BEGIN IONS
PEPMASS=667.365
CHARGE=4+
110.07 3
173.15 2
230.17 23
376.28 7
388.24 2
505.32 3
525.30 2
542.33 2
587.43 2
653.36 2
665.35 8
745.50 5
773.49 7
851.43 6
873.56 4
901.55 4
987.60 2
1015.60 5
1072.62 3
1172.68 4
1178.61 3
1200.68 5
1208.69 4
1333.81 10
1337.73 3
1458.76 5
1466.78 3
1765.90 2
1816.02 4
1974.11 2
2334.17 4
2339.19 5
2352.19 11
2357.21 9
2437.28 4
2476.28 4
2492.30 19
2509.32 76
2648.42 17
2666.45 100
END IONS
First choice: (tmt)-K(tmt)GEQNGQEEK(tmt)WC(cam)EK(tmt) (almost certain, 99%)
Elemental formula: C104[13C]16H192N26[15N]4O35S
Theoretical neutral mass: 2665.4305 Da
Matched intensity: 54%
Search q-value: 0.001
Source protein: Mothers against decapentaplegic homolog 3 (SMAD3, P84022)
Organism: Homo sapiens
Annotation: whole tag 230.17, y1+ 376.28, y2+ 505.32, b1+ 587.43, y3+ 665.35, a3+ 745.50, b3+ 773.49, y4+ 851.43, a4+ 873.56, b4+ 901.55, a5+ 987.60, b5+ 1015.60, b6+ 1072.62, a7+ 1172.68, b7+ 1200.68, y5+ 1208.69, y6+ 1337.73, b9+ 1458.76, y7+ 1466.78, y10+ 1765.90, b10+ 1816.02, prec+ 2666.45

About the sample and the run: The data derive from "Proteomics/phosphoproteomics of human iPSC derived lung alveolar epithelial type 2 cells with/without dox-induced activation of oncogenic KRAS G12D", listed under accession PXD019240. Organism(s): Homo sapiens. Proteolytic enzyme: trypsin. Instrument of acquisition: Q Exactive HF-X. Note that fragments of known charge are reported as if singly charged.